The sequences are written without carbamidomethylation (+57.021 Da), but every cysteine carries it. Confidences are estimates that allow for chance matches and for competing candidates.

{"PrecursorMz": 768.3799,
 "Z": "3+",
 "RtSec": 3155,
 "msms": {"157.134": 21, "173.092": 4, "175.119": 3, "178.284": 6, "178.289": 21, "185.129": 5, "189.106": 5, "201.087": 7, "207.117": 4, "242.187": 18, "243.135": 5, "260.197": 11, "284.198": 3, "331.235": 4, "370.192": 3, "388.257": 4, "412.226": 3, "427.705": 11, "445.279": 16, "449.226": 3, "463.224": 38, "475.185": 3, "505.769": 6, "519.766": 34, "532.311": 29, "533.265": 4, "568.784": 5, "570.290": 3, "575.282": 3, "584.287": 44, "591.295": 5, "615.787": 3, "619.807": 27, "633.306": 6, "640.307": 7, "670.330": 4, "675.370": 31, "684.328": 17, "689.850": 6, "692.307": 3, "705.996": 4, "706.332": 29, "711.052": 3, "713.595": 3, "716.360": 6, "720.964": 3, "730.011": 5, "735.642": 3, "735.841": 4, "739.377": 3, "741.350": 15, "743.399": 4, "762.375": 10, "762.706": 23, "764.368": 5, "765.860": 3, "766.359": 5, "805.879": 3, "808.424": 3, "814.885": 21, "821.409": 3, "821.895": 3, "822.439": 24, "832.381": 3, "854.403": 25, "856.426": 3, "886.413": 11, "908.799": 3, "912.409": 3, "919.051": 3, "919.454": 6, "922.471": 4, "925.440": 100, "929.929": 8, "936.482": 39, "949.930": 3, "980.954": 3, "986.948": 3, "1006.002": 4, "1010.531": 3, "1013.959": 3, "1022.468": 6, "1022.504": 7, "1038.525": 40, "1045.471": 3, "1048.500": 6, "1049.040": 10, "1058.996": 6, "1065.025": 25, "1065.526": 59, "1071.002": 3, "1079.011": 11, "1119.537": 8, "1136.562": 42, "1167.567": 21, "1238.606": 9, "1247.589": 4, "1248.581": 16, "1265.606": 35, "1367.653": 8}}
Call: RPPSSDVDAIEAENFE[Methyl]SGGALK
ID confidence: probable, 90%
Modifications: methylation on E16
Chemical formula: C98H155N27O37
Matched intensity: 80%
Protein match: ECF RNA polymerase sigma-E factor (rpoE, P0AGB8)
Location: 92-113
Organism: Escherichia coli
Measured neutral mass: 2302.118 Da
Order not shown by the fragments: R1-D6
Ion assignments:
| m/z | ion |
|---|---|
| 260.197 | y2 |
| 331.235 | y3 |
| 388.257 | y4 |
| 445.279 | y5 |
| 532.311 | y6 |
| 675.370 | y7 |
| 822.439 | y8 |
| 936.482 | y9 |
| 1065.526 | y10 |
| 533.265 | y10^2 |
| 1136.562 | y11 |
| 568.784 | y11^2 |
| 1265.606 | y12 |
| 633.306 | y12^2 |
| 689.850 | y13^2 |
| 640.307 | b6 |
| 739.377 | b7 |
| 370.192 | b7^2 |
| 854.403 | b8 |
| 427.705 | b8^2 |
| 925.440 | b9 |
| 463.224 | b9^2 |
| 1038.525 | b10 |
| 519.766 | b10^2 |
| 1167.567 | b11 |
| 584.287 | b11^2 |
| 1238.606 | b12 |
| 619.807 | b12^2 |
| 1367.653 | b13 |
| 684.328 | b13^2 |
| 741.350 | b14^2 |
| 814.885 | b15^2 |
| 886.413 | b16^2 |
| 929.929 | b17^2 |
| 986.948 | b19^2 |
| 1022.468 | b20^2 |
| 1079.011 | b21^2 |
| 242.187 | y2-H2O |
| 919.454 | y9-NH3 |
| 1048.500 | y10-NH3 |
| 1119.537 | y11-NH3 |
| 1247.589 | y12-H2O |
| 1248.581 | y12-NH3 |
| 716.360 | y14-H2O^2 |
| 575.282 | b11-H2O^2 |
| 805.879 | b15-H2O^2 |
| 949.930 | b18-NH3^2 |
| 1013.959 | b20-NH3^2 |
| 1010.531 | a10 |
| 762.375 | precursor-H2O^3 |
| 762.706 | precursor-NH3^3 |
| 157.134 | int AI-CO |
| 173.092 | int EA-CO |
| 185.129 | int AI |
| 201.087 | int EA |
| 243.135 | int IE |

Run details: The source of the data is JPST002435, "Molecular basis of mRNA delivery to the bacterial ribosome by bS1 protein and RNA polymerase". Species: Escherichia coli. Sample conditions: fraction: peptide SEC fraction 8. Digestion enzyme: trypsin. The instrument in this experiment was Orbitrap Fusion Lumos; ions were fragmented by HCD.